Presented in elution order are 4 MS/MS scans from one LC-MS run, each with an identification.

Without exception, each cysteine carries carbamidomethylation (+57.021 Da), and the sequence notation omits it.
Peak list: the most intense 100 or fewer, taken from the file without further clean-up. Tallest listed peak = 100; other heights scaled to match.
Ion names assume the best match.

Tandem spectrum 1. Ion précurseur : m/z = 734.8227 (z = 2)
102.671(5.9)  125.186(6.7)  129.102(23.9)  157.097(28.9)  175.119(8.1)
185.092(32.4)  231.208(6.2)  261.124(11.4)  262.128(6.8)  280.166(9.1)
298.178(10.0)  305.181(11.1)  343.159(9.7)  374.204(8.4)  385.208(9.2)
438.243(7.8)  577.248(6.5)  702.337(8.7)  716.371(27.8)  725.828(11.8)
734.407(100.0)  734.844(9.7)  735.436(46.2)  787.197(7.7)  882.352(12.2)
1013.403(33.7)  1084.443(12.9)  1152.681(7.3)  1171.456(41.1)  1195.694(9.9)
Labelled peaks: y3 = 305.181, y8 = 882.352, y9 = 1013.403, y10 = 1084.443, y11 = 1171.456, b2 = 185.092, b3 = 298.178, b4 = 385.208, y1-18 = 129.102, b3-18 = 280.166, b5-18 = 438.243, a2 = 157.097, precursor-18^2 = 725.828
Rank 1: SPISAMCTNSDGTK
Confidence in the match: 90%
Other contenders: n/a
Mods: only the fixed ones | Intensity explained: 46% | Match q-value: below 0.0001 | Neutral mass: 1467.631 Da | Order taken from the database: S1-P2, C7-D11, G12-K14

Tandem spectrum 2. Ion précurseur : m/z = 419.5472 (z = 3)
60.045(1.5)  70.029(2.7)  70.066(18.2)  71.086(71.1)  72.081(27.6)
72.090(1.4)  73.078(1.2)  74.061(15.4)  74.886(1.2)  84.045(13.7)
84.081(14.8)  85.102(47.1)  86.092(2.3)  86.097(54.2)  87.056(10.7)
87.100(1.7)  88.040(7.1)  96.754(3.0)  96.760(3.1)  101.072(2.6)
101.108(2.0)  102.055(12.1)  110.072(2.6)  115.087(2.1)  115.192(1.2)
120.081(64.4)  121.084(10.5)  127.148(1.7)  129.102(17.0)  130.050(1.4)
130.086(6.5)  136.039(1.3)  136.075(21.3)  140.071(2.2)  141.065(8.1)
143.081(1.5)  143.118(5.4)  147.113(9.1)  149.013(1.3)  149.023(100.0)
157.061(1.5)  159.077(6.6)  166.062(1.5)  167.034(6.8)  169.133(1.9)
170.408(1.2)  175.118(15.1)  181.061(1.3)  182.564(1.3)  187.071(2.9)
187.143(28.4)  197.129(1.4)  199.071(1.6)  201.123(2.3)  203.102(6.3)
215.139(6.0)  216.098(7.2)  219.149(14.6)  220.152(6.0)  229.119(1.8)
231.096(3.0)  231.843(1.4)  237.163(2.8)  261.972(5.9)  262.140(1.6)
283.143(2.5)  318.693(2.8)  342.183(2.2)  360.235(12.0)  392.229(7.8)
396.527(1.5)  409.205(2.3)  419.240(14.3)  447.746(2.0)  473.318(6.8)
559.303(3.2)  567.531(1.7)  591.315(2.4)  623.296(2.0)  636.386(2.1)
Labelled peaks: y1 = 175.118, y3 = 360.235, y4 = 473.318, y4^2 = 237.163, y5 = 636.386, y5^2 = 318.693, y6^2 = 392.229, y7-18^2 = 447.746, a1 = 87.056, a2 = 216.098, T immonium = 74.061, E-18 immonium = 84.045, K-17 immonium = 84.081, L/I immonium = 86.097, K immonium = 101.108, E immonium = 102.055, F immonium = 120.081, Y immonium = 136.075, L/I immonium+i = 87.100, F immonium+i = 121.084
Rank 1: NETEFYLGKR
Confidence in the match: 90%
Other contenders: n/a
Mods: none | Intensity explained: 36% | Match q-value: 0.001 | Neutral mass: 1255.620 Da | Order taken from the database: N1-E4, G8-K9

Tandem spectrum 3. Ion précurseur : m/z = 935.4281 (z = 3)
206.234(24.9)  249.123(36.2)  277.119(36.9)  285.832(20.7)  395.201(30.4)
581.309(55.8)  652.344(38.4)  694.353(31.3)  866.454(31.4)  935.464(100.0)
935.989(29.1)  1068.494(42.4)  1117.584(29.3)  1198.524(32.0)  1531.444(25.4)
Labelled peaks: y3 = 395.201, y5 = 581.309, y6 = 652.344, y8 = 866.454, y10 = 1068.494, b2 = 277.119, a2 = 249.123
Rank 1: FEFDKPNPFVQEEEDSDVASVGYR
Confidence in the match: 90%
Other contenders: n/a
Mods: none | Intensity explained: 48% | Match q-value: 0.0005 | Neutral mass: 2803.262 Da | Order taken from the database: F1-E2, F3-E14, D15-S16, D17-V18, S20-V21, G22-R24

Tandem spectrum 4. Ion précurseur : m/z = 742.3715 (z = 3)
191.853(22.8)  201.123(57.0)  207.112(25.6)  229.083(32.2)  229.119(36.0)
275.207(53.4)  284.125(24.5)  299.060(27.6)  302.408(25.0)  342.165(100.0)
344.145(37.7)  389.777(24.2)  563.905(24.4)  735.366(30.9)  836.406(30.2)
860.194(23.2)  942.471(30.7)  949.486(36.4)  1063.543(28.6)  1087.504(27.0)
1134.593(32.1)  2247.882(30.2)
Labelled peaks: y2 = 275.207, y7 = 836.406, y9 = 1063.543, y10 = 1134.593, y13^2 = 735.366, y17^2 = 942.471, b2 = 229.083, b3 = 342.165, internal DL-28 = 201.123, internal DL = 229.119, internal DLD = 344.145
Rank 1: (ac)-ADLDSVLAYTANLMSDIDKK
Confidence in the match: 90%
Other contenders: n/a
Mods: acetylation on the N-terminus | Intensity explained: 62% | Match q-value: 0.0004 | Neutral mass: 2224.093 Da | Order taken from the database: A1-D2, D4-L7, A8-T10, N12-L13, M14-D18

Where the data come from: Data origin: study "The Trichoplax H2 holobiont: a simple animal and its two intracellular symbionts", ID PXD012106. Material from Trichoplax sp. H2 was analysed. enzyme=trypsin. Acquired on Q Exactive with HCD.